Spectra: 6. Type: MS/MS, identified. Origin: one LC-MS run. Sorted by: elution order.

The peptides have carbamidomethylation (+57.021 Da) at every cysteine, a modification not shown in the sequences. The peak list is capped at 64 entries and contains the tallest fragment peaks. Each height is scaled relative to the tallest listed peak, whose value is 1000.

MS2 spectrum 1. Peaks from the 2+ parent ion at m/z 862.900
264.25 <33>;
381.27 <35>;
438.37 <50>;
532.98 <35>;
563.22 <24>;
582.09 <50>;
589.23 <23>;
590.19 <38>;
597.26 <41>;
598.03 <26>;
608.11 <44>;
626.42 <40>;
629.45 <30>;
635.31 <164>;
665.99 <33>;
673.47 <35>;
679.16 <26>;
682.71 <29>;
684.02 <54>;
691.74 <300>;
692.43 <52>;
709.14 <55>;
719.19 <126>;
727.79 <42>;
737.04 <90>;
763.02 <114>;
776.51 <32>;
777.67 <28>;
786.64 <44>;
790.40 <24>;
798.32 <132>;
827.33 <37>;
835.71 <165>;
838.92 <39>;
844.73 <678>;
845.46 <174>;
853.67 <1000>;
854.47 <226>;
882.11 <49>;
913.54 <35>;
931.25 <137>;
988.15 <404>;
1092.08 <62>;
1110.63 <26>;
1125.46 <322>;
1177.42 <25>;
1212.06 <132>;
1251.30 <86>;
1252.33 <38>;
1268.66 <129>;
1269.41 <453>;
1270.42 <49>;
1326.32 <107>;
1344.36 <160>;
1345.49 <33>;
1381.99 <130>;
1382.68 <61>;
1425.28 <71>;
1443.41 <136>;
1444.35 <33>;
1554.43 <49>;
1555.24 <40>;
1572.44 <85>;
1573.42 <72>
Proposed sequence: EAAALGSHGSCSSEVEK[+6.0201]
Probability correct: 99%
Other possibilities: -
Modifications: a heavy SILAC label on K17
Share of listed intensity explained: 64%
Stretches of unproven order: S10-C11, S13-E14
Identified fragments:
264.25 <33> [none];
381.27 <35> [y3];
438.37 <50> [none];
532.98 <35> [none];
563.22 <24> [y10++];
582.09 <50> [b7-H2O];
589.23 <23> [none];
590.19 <38> [none];
597.26 <41> [y5];
598.03 <26> [none];
608.11 <44> [none];
626.42 <40> [none];
629.45 <30> [none];
635.31 <164> [y12++];
665.99 <33> [none];
673.47 <35> [none];
679.16 <26> [none];
682.71 <29> [none];
684.02 <54> [y6];
691.74 <300> [y13++];
692.43 <52> [none];
709.14 <55> [a8];
719.19 <126> [b8-H2O];
727.79 <42> [none];
737.04 <90> [b8];
763.02 <114> [y15++];
776.51 <32> [none];
777.67 <28> [none];
786.64 <44> [none];
790.40 <24> [none];
798.32 <132> [y16++];
827.33 <37> [none];
835.71 <165> [none];
838.92 <39> [none];
844.73 <678> [none];
845.46 <174> [none];
853.67 <1000> [prec-H2O++];
854.47 <226> [none];
882.11 <49> [none];
913.54 <35> [none];
931.25 <137> [y8];
988.15 <404> [y9];
1092.08 <62> [none];
1110.63 <26> [none];
1125.46 <322> [y10];
1177.42 <25> [none];
1212.06 <132> [y11];
1251.30 <86> [y12-H2O];
1252.33 <38> [none];
1268.66 <129> [none];
1269.41 <453> [y12];
1270.42 <49> [y12 iso1];
1326.32 <107> [b14-H2O];
1344.36 <160> [b14];
1345.49 <33> [b14 iso1];
1381.99 <130> [none];
1382.68 <61> [none];
1425.28 <71> [b15-H2O];
1443.41 <136> [b15];
1444.35 <33> [b15 iso1];
1554.43 <49> [b16-H2O];
1555.24 <40> [b16-H2O iso1];
1572.44 <85> [b16];
1573.42 <72> [b16 iso1]

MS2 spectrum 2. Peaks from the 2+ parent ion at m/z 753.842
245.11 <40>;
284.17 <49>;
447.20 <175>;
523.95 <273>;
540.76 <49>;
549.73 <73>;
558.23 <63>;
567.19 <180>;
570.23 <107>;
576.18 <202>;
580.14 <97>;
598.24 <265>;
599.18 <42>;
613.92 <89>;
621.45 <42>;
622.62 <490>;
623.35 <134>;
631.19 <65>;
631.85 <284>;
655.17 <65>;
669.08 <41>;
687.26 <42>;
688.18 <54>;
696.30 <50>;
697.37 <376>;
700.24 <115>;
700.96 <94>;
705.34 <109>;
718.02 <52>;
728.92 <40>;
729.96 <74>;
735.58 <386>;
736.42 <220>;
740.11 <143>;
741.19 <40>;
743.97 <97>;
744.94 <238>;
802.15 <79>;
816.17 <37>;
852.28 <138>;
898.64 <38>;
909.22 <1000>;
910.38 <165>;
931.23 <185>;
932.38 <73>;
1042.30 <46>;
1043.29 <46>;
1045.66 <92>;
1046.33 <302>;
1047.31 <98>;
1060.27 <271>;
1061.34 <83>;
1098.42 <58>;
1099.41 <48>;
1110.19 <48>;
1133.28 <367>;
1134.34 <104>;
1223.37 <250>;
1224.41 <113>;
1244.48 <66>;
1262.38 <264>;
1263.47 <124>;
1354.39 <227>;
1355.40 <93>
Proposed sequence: LMESHGFEEYMK[+6.0201]
Probability correct: 99%
Other possibilities: -
Modifications: a heavy SILAC label on K12
Share of listed intensity explained: 76%
Stretches of unproven order: none
Identified fragments:
245.11 <40> [b2];
284.17 <49> [y2];
447.20 <175> [y3];
523.95 <273> [y8++];
540.76 <49> [none];
549.73 <73> [none];
558.23 <63> [none];
567.19 <180> [y9++];
570.23 <107> [a5];
576.18 <202> [y4];
580.14 <97> [b5-H2O];
598.24 <265> [b5];
599.18 <42> [b5 iso1];
613.92 <89> [none];
621.45 <42> [none];
622.62 <490> [y10-H2O++];
623.35 <134> [none];
631.19 <65> [none];
631.85 <284> [y10++];
655.17 <65> [b6];
669.08 <41> [none];
687.26 <42> [y5-H2O];
688.18 <54> [none];
696.30 <50> [none];
697.37 <376> [y11++];
700.24 <115> [none];
700.96 <94> [none];
705.34 <109> [y5];
718.02 <52> [none];
728.92 <40> [none];
729.96 <74> [none];
735.58 <386> [none];
736.42 <220> [none];
740.11 <143> [none];
741.19 <40> [none];
743.97 <97> [none];
744.94 <238> [prec-H2O++];
802.15 <79> [b7];
816.17 <37> [none];
852.28 <138> [y6];
898.64 <38> [none];
909.22 <1000> [y7];
910.38 <165> [y7 iso1];
931.23 <185> [b8];
932.38 <73> [b8 iso1];
1042.30 <46> [b9-H2O];
1043.29 <46> [none];
1045.66 <92> [none];
1046.33 <302> [y8];
1047.31 <98> [y8 iso1];
1060.27 <271> [b9];
1061.34 <83> [b9 iso1];
1098.42 <58> [none];
1099.41 <48> [none];
1110.19 <48> [none];
1133.28 <367> [y9];
1134.34 <104> [y9 iso1];
1223.37 <250> [b10];
1224.41 <113> [b10 iso1];
1244.48 <66> [y10-H2O];
1262.38 <264> [y10];
1263.47 <124> [y10 iso1];
1354.39 <227> [b11];
1355.40 <93> [b11 iso1]

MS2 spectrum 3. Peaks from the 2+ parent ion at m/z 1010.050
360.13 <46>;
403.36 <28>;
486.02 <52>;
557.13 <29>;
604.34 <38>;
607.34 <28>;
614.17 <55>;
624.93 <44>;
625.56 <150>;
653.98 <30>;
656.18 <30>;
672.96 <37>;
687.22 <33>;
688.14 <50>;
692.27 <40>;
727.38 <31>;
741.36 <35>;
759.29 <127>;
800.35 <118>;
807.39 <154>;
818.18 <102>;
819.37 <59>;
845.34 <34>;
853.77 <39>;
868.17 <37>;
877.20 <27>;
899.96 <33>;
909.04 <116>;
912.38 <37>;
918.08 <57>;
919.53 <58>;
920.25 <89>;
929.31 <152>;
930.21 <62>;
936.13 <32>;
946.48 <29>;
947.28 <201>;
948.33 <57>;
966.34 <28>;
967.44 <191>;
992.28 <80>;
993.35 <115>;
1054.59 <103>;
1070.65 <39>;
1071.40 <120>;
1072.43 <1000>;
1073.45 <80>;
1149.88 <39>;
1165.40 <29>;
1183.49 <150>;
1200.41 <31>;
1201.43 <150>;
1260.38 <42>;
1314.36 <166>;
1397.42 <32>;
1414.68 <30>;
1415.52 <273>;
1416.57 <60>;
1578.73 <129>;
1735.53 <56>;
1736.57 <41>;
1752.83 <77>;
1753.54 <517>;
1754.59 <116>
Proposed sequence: ALQQYTLEPSEK[+6.0201]PFDLK[+6.0201]
Probability correct: 99%
Other possibilities: -
Modifications: a heavy SILAC label on K12 and a heavy SILAC label on K17
Share of listed intensity explained: 64%
Stretches of unproven order: A1-L2, P9-E11, K12-D15, L16-K17
Identified fragments:
360.13 <46> [none];
403.36 <28> [none];
486.02 <52> [none];
557.13 <29> [none];
604.34 <38> [none];
607.34 <28> [none];
614.17 <55> [none];
624.93 <44> [none];
625.56 <150> [none];
653.98 <30> [none];
656.18 <30> [none];
672.96 <37> [none];
687.22 <33> [b6-H2O];
688.14 <50> [b6-NH3];
692.27 <40> [none];
727.38 <31> [none];
741.36 <35> [y6-H2O];
759.29 <127> [y6];
800.35 <118> [b7-H2O];
807.39 <154> [none];
818.18 <102> [b7];
819.37 <59> [b7 iso1];
845.34 <34> [none];
853.77 <39> [y14++];
868.17 <37> [none];
877.20 <27> [none];
899.96 <33> [none];
909.04 <116> [y15-H2O++];
912.38 <37> [none];
918.08 <57> [y15++];
919.53 <58> [none];
920.25 <89> [none];
929.31 <152> [b8-H2O];
930.21 <62> [none];
936.13 <32> [none];
946.48 <29> [none];
947.28 <201> [b8];
948.33 <57> [b8 iso1];
966.34 <28> [none];
967.44 <191> [none];
992.28 <80> [none];
993.35 <115> [none];
1054.59 <103> [none];
1070.65 <39> [none];
1071.40 <120> [none];
1072.43 <1000> [y9];
1073.45 <80> [y9 iso1];
1149.88 <39> [none];
1165.40 <29> [none];
1183.49 <150> [y10-H2O];
1200.41 <31> [none];
1201.43 <150> [y10];
1260.38 <42> [b11];
1314.36 <166> [y11];
1397.42 <32> [none];
1414.68 <30> [none];
1415.52 <273> [y12];
1416.57 <60> [y12 iso1];
1578.73 <129> [y13];
1735.53 <56> [b15-H2O];
1736.57 <41> [none];
1752.83 <77> [none];
1753.54 <517> [b15];
1754.59 <116> [b15 iso1]

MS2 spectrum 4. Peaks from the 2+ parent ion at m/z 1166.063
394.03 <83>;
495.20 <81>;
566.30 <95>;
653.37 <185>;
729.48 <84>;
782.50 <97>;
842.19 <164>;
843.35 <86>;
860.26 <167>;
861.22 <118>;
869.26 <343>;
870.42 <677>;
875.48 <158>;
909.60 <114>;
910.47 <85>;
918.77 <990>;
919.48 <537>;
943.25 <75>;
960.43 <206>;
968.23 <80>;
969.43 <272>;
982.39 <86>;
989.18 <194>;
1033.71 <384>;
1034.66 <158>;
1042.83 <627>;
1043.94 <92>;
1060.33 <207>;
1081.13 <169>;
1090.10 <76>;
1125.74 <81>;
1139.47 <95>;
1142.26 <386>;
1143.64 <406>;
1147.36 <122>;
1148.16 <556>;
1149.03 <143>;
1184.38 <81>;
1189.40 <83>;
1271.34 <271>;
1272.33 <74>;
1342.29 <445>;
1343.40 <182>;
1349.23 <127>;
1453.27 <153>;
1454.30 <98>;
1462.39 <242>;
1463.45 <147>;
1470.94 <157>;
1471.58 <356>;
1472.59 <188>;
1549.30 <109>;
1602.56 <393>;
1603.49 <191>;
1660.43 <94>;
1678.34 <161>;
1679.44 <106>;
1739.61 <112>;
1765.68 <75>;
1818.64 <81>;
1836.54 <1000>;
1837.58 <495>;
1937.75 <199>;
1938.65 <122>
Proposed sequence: FVFTPHMEAECLSESTALQK[+6.0201]
Probability correct: 99%
Other possibilities: -
Modifications: a heavy SILAC label on K20
Share of listed intensity explained: 72%
Stretches of unproven order: F1-V2, F3-T4, T16-Q19
Identified fragments:
394.03 <83> [b3 or y3];
495.20 <81> [b4];
566.30 <95> [y5];
653.37 <185> [y6];
729.48 <84> [none];
782.50 <97> [none];
842.19 <164> [b7-H2O];
843.35 <86> [b7-H2O iso1];
860.26 <167> [b7];
861.22 <118> [b7 iso1];
869.26 <343> [y8];
870.42 <677> [y15++];
875.48 <158> [none];
909.60 <114> [none];
910.47 <85> [none];
918.77 <990> [y16++];
919.48 <537> [none];
943.25 <75> [none];
960.43 <206> [y17-H2O++ or b17-H2O++];
968.23 <80> [none];
969.43 <272> [y17++ or b17++];
982.39 <86> [y9];
989.18 <194> [b8];
1033.71 <384> [none];
1034.66 <158> [none];
1042.83 <627> [y18++];
1043.94 <92> [none];
1060.33 <207> [b9];
1081.13 <169> [none];
1090.10 <76> [b19++];
1125.74 <81> [none];
1139.47 <95> [none];
1142.26 <386> [y10];
1143.64 <406> [none];
1147.36 <122> [none];
1148.16 <556> [none];
1149.03 <143> [none];
1184.38 <81> [none];
1189.40 <83> [b10];
1271.34 <271> [y11];
1272.33 <74> [y11 iso1];
1342.29 <445> [y12];
1343.40 <182> [y12 iso1];
1349.23 <127> [b11];
1453.27 <153> [none];
1454.30 <98> [none];
1462.39 <242> [b12];
1463.45 <147> [b12 iso1];
1470.94 <157> [none];
1471.58 <356> [y13];
1472.59 <188> [y13 iso1];
1549.30 <109> [b13];
1602.56 <393> [y14];
1603.49 <191> [y14 iso1];
1660.43 <94> [b14-H2O];
1678.34 <161> [b14];
1679.44 <106> [b14 iso1];
1739.61 <112> [y15];
1765.68 <75> [b15];
1818.64 <81> [y16-H2O];
1836.54 <1000> [y16];
1837.58 <495> [y16 iso1];
1937.75 <199> [y17 or b17];
1938.65 <122> [none]

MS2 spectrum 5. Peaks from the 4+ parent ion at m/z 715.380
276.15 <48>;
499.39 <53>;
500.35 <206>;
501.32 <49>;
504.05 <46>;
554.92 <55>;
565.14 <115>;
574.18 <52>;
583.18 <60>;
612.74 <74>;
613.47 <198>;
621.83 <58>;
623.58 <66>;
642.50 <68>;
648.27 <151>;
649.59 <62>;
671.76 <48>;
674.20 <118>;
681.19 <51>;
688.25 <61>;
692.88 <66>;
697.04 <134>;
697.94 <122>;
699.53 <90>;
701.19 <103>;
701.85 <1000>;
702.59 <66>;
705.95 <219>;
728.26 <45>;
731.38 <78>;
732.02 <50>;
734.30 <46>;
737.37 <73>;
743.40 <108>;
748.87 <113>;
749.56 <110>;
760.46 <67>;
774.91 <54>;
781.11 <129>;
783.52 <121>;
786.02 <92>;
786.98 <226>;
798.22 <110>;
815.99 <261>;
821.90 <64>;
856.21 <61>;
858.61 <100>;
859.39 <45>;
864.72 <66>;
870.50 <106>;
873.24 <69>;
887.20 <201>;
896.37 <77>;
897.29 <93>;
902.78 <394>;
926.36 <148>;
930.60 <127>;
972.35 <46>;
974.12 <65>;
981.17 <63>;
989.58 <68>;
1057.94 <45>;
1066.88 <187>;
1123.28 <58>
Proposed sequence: K[+6.0201]IEPELEGSSAVTSHDSSTNGLISFIK[+6.0201]
Probability correct: 99%
Other possibilities: -
Modifications: a heavy SILAC label on K1 and a heavy SILAC label on K27
Share of listed intensity explained: 21%
Stretches of unproven order: K1-S9, S10-T13, S14-N20, S24-K27
Identified fragments:
276.15 <48> [none];
499.39 <53> [none];
500.35 <206> [y4];
501.32 <49> [y4 iso1];
504.05 <46> [none];
554.92 <55> [none];
565.14 <115> [none];
574.18 <52> [none];
583.18 <60> [none];
612.74 <74> [none];
613.47 <198> [y5];
621.83 <58> [none];
623.58 <66> [none];
642.50 <68> [none];
648.27 <151> [none];
649.59 <62> [none];
671.76 <48> [none];
674.20 <118> [b13++];
681.19 <51> [none];
688.25 <61> [none];
692.88 <66> [none];
697.04 <134> [none];
697.94 <122> [none];
699.53 <90> [b6-NH3];
701.19 <103> [none];
701.85 <1000> [none];
702.59 <66> [none];
705.95 <219> [none];
728.26 <45> [none];
731.38 <78> [none];
732.02 <50> [none];
734.30 <46> [none];
737.37 <73> [none];
743.40 <108> [none];
748.87 <113> [none];
749.56 <110> [b22+++];
760.46 <67> [none];
774.91 <54> [none];
781.11 <129> [none];
783.52 <121> [y7];
786.02 <92> [none];
786.98 <226> [none];
798.22 <110> [none];
815.99 <261> [none];
821.90 <64> [none];
856.21 <61> [none];
858.61 <100> [none];
859.39 <45> [none];
864.72 <66> [none];
870.50 <106> [none];
873.24 <69> [none];
887.20 <201> [none];
896.37 <77> [none];
897.29 <93> [none];
902.78 <394> [b26+++ or b8];
926.36 <148> [none];
930.60 <127> [none];
972.35 <46> [none];
974.12 <65> [none];
981.17 <63> [none];
989.58 <68> [b9];
1057.94 <45> [none];
1066.88 <187> [b21++];
1123.28 <58> [none]

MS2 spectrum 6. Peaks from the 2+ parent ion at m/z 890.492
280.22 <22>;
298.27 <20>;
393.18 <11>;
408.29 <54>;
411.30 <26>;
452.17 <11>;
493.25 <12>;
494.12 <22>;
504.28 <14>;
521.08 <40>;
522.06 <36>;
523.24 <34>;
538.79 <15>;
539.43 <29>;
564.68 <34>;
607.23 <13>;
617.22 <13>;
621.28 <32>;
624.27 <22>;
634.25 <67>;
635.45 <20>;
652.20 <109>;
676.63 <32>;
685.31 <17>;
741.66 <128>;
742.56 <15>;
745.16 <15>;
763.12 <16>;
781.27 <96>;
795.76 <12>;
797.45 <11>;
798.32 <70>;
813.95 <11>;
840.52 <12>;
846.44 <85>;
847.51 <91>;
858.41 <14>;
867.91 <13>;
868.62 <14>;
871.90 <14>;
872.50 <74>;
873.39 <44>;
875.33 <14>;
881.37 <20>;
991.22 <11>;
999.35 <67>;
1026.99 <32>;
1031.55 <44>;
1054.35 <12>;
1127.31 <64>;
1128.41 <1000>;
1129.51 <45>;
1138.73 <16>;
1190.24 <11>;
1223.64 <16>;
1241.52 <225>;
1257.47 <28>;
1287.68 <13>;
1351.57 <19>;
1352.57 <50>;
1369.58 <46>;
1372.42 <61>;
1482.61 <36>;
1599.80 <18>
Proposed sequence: SPLLQLPHIEEDNLR[+6.0201]
Probability correct: 99%
Other possibilities: -
Modifications: a heavy SILAC label on R15
Share of listed intensity explained: 68%
Stretches of unproven order: S1-P2, H8-I9, N13-R15
Identified fragments:
280.22 <22> [b3-H2O];
298.27 <20> [b3];
393.18 <11> [none];
408.29 <54> [y3];
411.30 <26> [b4];
452.17 <11> [none];
493.25 <12> [none];
494.12 <22> [none];
504.28 <14> [none];
521.08 <40> [b5-H2O];
522.06 <36> [none];
523.24 <34> [none];
538.79 <15> [none];
539.43 <29> [b5];
564.68 <34> [none];
607.23 <13> [none];
617.22 <13> [none];
621.28 <32> [y10++];
624.27 <22> [a6];
634.25 <67> [none];
635.45 <20> [none];
652.20 <109> [y5 or b6];
676.63 <32> [none];
685.31 <17> [none];
741.66 <128> [y12++];
742.56 <15> [none];
745.16 <15> [none];
763.12 <16> [none];
781.27 <96> [y6];
795.76 <12> [none];
797.45 <11> [none];
798.32 <70> [y13++];
813.95 <11> [none];
840.52 <12> [none];
846.44 <85> [none];
847.51 <91> [none];
858.41 <14> [none];
867.91 <13> [none];
868.62 <14> [none];
871.90 <14> [none];
872.50 <74> [none];
873.39 <44> [none];
875.33 <14> [none];
881.37 <20> [none];
991.22 <11> [none];
999.35 <67> [b9];
1026.99 <32> [none];
1031.55 <44> [y8];
1054.35 <12> [none];
1127.31 <64> [none];
1128.41 <1000> [y9];
1129.51 <45> [y9 iso1];
1138.73 <16> [none];
1190.24 <11> [none];
1223.64 <16> [none];
1241.52 <225> [y10];
1257.47 <28> [b11];
1287.68 <13> [none];
1351.57 <19> [none];
1352.57 <50> [y11-NH3];
1369.58 <46> [y11];
1372.42 <61> [b12];
1482.61 <36> [y12];
1599.80 <18> [none]

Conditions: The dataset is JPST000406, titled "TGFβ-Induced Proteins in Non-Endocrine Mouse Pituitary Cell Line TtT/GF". Species sampled: Mus musculus. The study asks which proteins are induced by TGFβ in the mouse pituitary cell line TtT/GF, which has folliculostellate and pericyte-like properties. SILAC was used: vehicle-treated cells in light medium were mixed with heavy-labelled cells treated with TGFβ or with the TGFβ receptor I inhibitor SB431542, in three experiments, with fractionated samples measured twice. Experimental condition: strain: TtT/GF; material: cultured cells; silac mix: vehicle (light) and SB431542 TGFβ receptor I inhibitor (heavy); fraction: fraction 5. The peptides come from proteins digested with trypsin. The instrument in this experiment was LTQ Orbitrap. Expect fragment mass errors of up to 0.5 m/z.